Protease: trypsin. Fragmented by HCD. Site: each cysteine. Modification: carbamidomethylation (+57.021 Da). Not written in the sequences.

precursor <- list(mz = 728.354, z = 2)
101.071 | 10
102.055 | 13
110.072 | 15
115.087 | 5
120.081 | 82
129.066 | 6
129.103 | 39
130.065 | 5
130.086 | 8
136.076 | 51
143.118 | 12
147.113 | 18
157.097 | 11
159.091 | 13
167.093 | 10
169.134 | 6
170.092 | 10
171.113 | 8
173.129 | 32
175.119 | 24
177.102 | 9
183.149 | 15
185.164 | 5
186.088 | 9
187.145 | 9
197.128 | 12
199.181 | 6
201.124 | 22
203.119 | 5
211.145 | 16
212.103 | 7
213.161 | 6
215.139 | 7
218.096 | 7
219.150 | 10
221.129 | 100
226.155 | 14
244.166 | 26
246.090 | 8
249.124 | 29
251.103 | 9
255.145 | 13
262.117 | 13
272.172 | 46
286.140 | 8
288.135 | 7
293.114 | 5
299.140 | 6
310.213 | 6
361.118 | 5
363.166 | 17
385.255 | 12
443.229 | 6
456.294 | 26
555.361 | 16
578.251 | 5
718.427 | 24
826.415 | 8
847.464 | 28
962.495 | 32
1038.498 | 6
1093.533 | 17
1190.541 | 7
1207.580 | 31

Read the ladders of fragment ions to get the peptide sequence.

For precursor m/z 728.354 and charge 2+: neutral mass 1454.693 Da.

Reading the y ions from the C-terminus, with water plus a proton (19.018) as the start:
y1 175.119: +156.101 = R
y2 272.172: +97.053 = P
y3 385.255: +113.083 = L/I
y4 456.294: +71.039 = A
y5 555.361: +99.067 = V
y6 718.427: +163.066 = Y
y7 847.464: +129.037 = E
y8 962.495: +115.031 = D
y9 1093.533: +131.038 = M
y10 1207.580: +114.047 = N
From the last y ion to the whole peptide (MH+): 248.12 = tentatively F + T, order unknown

The b series goes from the N-terminus, and its starting value is a proton (1.007):
b2 249.124: +248.117 = tentatively F + T, order unknown
b3 363.166: +114.042 = N

Sequence with mass gaps: <248.117>NMDEYVALPR. Any L could be I.

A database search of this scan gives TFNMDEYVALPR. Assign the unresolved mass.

TF accounts for the 248.117 gap (calc. 248.116).
Peptide mass: 1454.686 Da (calculated).

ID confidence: very high, 99%
Interpreted peaks: 221.129 -> a2, 120.081 -> immonium F, 136.076 -> immonium Y, 272.172 -> y2, 962.495 -> y8, 1207.580 -> y10, 249.124 -> b2, 847.464 -> y7, 456.294 -> y4, 175.119 -> y1, 718.427 -> y6, 363.166 -> b3, 1093.533 -> y9, 211.145 -> int LP, 555.361 -> y5, 183.149 -> int LP-CO, 102.055 -> immonium E, 262.117 -> int FN, 255.145 -> y2-NH3, 385.255 -> y3, 143.118 -> int VA-CO, 246.090 -> int NM, 171.113 -> int VA, 218.096 -> int NM-CO, 293.114 -> int EY, 361.118 -> int NMD